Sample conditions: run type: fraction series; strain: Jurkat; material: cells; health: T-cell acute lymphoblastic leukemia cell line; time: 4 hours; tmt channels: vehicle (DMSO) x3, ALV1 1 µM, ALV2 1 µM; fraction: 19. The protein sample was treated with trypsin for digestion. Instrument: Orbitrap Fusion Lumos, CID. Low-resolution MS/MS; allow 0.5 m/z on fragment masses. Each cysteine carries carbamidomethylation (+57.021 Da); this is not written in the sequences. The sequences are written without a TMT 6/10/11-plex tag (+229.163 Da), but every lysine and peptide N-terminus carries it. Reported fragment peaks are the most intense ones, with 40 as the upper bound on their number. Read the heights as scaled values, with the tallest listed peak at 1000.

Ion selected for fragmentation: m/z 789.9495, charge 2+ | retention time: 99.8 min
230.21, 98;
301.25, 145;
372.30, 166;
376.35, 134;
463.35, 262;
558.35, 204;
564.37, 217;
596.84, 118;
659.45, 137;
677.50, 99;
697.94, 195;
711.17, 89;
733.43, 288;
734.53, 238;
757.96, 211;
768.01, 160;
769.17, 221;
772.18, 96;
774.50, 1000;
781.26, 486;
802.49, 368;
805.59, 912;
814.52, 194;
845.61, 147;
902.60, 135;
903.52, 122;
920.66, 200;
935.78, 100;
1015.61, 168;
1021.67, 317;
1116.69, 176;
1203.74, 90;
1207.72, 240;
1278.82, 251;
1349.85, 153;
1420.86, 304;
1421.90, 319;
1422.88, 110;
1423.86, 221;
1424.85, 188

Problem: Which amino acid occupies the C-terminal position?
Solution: Residue: lysine (K).

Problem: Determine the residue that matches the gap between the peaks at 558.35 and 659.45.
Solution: The gap equals 101.10 and corresponds to threonine (T), which has a residue mass of 101.05.

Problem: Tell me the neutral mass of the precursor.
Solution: 1577.884 Da. Working: subtract the proton mass 1.00728 from the m/z, then multiply by 2.

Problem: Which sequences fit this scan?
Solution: AAWTDAGLTSK - 99%

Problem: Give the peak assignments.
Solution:
774.50 b5
805.59 y6
781.26 precursor-H2O++
1021.67 y8
463.35 y2
1278.82 y10
1207.72 y9
734.53 y5
564.37 y3
558.35 b3
920.66 y7
1116.69 b9
1015.61 b8
372.30 b2
845.61 b6
301.25 b1
659.45 b4
902.60 b7 or y7-H2O
376.35 y1
677.50 y4
1203.74 b10

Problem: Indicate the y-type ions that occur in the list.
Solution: y1, y2, y3, y4, y5, y6, y7, y8, y9 and y10.